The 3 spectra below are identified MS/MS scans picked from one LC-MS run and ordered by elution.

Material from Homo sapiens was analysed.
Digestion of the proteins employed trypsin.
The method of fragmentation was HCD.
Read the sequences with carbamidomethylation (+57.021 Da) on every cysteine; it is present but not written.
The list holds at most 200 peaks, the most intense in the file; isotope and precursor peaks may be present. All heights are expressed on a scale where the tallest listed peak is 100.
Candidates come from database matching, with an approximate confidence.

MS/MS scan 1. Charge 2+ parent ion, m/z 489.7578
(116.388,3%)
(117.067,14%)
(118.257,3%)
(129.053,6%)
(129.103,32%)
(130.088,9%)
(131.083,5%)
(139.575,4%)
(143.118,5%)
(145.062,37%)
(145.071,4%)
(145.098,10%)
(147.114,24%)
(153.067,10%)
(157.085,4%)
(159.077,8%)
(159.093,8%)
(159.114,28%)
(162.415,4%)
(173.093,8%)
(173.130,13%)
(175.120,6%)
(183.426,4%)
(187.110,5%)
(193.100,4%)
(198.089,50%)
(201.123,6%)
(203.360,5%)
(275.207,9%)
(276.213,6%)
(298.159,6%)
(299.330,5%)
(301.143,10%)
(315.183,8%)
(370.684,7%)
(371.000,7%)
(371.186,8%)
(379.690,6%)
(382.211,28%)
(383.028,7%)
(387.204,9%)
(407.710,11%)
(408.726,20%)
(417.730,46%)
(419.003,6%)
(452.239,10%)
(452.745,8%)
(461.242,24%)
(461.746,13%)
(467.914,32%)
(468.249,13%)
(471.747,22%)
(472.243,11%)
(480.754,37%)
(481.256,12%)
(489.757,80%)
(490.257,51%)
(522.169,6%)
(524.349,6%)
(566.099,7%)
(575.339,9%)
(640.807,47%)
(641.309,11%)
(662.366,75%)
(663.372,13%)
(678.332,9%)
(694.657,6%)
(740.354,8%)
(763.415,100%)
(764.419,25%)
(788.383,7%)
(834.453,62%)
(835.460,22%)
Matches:
#1 GSATSNWKK, 0.99
Bond coverage: 7 of 8
Species: Homo sapiens
Measured neutral mass: 977.501 Da
Ion assignments: 117.067: a2; 129.103: y1-H2O; 130.088: y1-NH3; 131.083: internal SA-CO; 145.062: b2; 145.098: internal AT-CO; 147.114: y1; 159.077: internal SA; 159.093: imm W; 173.093: internal AT; 198.089: b3-H2O; 275.207: y2; 315.183: internal WK; 382.211: y6^2; 408.726: y7-H2O^2; 417.730: y7^2; 452.239: y8-H2O^2; 452.745: y8-H2O^2 isotope; 461.242: y8^2; 461.746: y8^2 isotope; 480.754: parent-H2O^2; 481.256: parent-H2O^2 isotope; 489.757: parent^2; 490.257: parent^2 isotope; 575.339: y4; 662.366: y5; 663.372: y5 isotope; 763.415: y6; 764.419: y6 isotope; 834.453: y7; 835.460: y7 isotope

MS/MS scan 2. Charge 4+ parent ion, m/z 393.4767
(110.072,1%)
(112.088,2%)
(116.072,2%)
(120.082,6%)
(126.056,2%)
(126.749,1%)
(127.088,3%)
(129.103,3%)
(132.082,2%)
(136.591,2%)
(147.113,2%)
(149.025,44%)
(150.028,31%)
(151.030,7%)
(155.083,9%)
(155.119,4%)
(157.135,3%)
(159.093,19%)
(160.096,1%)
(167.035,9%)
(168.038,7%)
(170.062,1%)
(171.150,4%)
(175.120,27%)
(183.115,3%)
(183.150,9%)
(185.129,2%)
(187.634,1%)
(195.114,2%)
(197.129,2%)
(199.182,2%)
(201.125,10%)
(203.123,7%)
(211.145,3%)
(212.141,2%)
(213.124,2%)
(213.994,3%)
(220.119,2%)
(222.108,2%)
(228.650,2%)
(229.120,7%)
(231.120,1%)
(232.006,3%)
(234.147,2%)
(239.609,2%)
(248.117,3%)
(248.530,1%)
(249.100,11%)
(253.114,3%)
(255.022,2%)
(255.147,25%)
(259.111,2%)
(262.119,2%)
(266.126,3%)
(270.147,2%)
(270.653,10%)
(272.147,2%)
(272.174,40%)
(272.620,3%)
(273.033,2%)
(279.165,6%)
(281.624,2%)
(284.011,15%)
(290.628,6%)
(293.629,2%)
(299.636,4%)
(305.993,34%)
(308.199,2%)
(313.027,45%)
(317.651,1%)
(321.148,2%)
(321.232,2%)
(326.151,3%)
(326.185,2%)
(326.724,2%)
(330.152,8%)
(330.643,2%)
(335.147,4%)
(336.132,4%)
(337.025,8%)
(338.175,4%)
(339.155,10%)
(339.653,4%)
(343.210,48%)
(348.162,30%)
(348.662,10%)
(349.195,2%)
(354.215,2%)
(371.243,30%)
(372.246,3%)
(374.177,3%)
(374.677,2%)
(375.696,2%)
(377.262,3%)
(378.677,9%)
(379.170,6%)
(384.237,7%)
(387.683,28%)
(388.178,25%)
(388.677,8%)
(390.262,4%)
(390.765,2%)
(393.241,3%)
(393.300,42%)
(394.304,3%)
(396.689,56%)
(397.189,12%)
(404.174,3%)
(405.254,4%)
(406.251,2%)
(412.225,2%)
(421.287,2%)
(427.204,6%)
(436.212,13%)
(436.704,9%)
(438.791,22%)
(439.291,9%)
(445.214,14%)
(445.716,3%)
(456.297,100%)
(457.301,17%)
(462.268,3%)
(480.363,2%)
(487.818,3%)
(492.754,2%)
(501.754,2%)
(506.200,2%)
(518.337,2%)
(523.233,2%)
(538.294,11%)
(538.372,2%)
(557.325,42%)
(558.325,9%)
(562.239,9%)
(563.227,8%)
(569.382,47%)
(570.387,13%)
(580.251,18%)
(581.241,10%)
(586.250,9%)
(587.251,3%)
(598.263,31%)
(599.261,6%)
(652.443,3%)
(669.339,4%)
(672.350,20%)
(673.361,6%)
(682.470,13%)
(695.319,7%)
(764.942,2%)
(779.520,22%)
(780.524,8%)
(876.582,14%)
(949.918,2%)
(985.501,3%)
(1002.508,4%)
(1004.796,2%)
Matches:
#1 QHSSTGPPPLLLAPR, 0.99
Bond coverage: 10 of 14
Species: Homo sapiens
Measured neutral mass: 1569.878 Da
Ion assignments: 110.072: imm H; 112.088: imm R-NH3; 127.088: internal GP-CO; 136.591: y2^2; 155.083: internal GP; 157.135: internal LA-CO; 175.120: y1; 183.150: internal PL-CO; 185.129: internal LA; 195.114: internal PP; 211.145: internal PL; 228.650: y4^2; 248.117: b2-H2O; 249.100: b2-NH3; 255.147: y2-NH3; 262.119: b5-H2O^2; 266.126: b2; 272.174: y2; 290.628: b6-H2O^2; 299.636: b6^2; 308.199: internal PPL; 326.185: y3-NH3; 335.147: b3-H2O; 336.132: b3-NH3; 339.155: b7-H2O^2; 339.653: b7-H2O^2 isotope; 343.210: y3; 348.162: b7^2; 348.662: b7^2 isotope; 387.683: b8-H2O^2; 388.178: b8-NH3^2; 388.677: b8-NH3^2 isotope; 390.262: y7^2; 390.765: y7^2 isotope; 396.689: b8^2; 397.189: b8^2 isotope; 405.254: internal PPPL; 421.287: internal PPLL; 436.212: b9-H2O^2; 436.704: b9-NH3^2; 438.791: y8^2; 439.291: y8^2 isotope; 445.214: b9^2; 445.716: b9^2 isotope; 456.297: y4; 457.301: y4 isotope; 492.754: b10-H2O^2; 501.754: b10^2; 518.337: internal PPPLL; 523.233: b5-H2O; 569.382: y5; 570.387: y5 isotope; 580.251: b6-H2O; 581.241: b6-NH3; 598.263: b6; 599.261: b6 isotope; 682.470: y6; 695.319: b7; 779.520: y7; 780.524: y7 isotope; 876.582: y8; 1002.508: b10

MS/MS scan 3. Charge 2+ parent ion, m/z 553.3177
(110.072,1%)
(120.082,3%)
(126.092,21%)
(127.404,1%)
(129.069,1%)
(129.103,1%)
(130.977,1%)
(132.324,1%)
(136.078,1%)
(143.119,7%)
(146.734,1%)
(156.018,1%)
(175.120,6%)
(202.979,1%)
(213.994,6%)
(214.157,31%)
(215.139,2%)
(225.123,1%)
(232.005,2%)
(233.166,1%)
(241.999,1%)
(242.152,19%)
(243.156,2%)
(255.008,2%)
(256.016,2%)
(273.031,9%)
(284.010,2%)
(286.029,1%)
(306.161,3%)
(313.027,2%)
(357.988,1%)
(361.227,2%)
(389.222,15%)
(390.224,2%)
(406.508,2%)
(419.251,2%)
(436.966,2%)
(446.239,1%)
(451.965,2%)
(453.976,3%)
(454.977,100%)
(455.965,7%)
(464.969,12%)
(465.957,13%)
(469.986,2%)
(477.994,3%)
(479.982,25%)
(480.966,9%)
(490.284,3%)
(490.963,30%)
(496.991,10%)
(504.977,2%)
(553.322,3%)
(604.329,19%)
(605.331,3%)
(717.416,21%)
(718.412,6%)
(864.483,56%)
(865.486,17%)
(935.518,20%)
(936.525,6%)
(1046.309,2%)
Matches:
#1 [Acetyl]-KAFLNAIMR, 0.95
#2 K[Acetyl]AFLNAIMR, 0.05
These differ only in where the modification sits.
Bond coverage: 8 of 8
Measured neutral mass: 1104.621 Da
Ion assignments (first sequence): 120.082: imm F; 143.119: a1; 175.120: y1; 214.157: a2; 225.123: b2-NH3; 242.152: b2; 243.156: b2 isotope; 306.161: y2; 361.227: a3; 389.222: b3; 390.224: b3 isotope; 419.251: y3; 490.284: y4; 604.329: y5; 605.331: y5 isotope; 717.416: y6; 718.412: y6 isotope; 864.483: y7; 865.486: y7 isotope; 935.518: y8; 936.525: y8 isotope